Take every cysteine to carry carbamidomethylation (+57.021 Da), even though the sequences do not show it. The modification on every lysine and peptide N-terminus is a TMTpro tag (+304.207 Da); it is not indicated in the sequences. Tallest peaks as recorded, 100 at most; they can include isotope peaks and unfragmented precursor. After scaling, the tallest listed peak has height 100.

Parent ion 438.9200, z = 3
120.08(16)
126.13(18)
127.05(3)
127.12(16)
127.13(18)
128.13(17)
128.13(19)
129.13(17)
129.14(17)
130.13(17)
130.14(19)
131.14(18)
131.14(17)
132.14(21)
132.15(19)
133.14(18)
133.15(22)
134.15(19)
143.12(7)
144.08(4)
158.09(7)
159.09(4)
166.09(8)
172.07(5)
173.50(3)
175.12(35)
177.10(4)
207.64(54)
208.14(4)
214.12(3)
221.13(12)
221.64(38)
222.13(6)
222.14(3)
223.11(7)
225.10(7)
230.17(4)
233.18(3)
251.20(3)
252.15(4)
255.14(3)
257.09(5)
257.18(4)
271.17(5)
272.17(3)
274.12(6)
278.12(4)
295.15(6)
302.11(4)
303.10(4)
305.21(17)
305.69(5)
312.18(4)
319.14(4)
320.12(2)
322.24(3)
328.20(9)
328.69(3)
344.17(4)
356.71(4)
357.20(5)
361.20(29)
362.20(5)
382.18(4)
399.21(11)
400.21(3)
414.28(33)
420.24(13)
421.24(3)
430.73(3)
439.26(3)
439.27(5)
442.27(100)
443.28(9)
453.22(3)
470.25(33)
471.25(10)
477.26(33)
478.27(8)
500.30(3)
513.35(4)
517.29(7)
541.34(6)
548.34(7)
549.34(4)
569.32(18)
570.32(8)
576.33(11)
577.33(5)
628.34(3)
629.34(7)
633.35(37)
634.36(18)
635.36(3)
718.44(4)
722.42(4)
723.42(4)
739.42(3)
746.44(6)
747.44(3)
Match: DGVGLVASHR, 99%
Modified residues: only the fixed ones | Precursor error: +0.4 ppm | Bonds covered: 9 of 9 | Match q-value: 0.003 | Taxon: Rattus norvegicus | Order not fixed by the main ion series: none
Annotation: 633.35 (b4) | 175.12 (y1) | 470.25 (y4) | 477.26 (b2) | 133.15 (tag reporter) | 132.14 (tag reporter) | 130.14 (tag reporter) | 128.13 (tag reporter) | 134.15 (tag reporter) | 132.15 (tag reporter) | 127.13 (tag reporter) | 569.32 (y5) | 126.13 (tag reporter) | 131.14 (tag reporter) | 634.36 (b4 iso1) | 133.14 (tag reporter) | 128.13 (tag reporter) | 129.13 (tag reporter) | 129.14 (tag reporter) | 305.21 (whole tag) | 130.13 (tag reporter) | 131.14 (tag reporter) | 127.12 (tag reporter) | 420.24 (b1) | 399.21 (y3) | 576.33 (b3) | 471.25 (y4 iso1) | 570.32 (y5 iso1) | 478.27 (b2 iso1) | 548.34 (a3) | 158.09 (y1-NH3) | 295.15 (y2-NH3) | 746.44 (b5) | 577.33 (b3 iso1) | 312.18 (y2) | 549.34 (a3 iso1) | 718.44 (a5) | 382.18 (y3-NH3) | 400.21 (y3 iso1) | 739.42 (y7) | 421.24 (b1 iso1) | 214.12 (int. GVG) | 453.22 (y4-NH3) | 635.36 (b4 iso2) | 747.44 (b5 iso1)

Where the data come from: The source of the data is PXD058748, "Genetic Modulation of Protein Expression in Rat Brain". The specimen is from Rattus norvegicus. Recorded for this sample: material: whole brain. Proteins were proteolysed with trypsin. The measurements used Orbitrap Fusion as the mass spectrometer and HCD for fragmentation.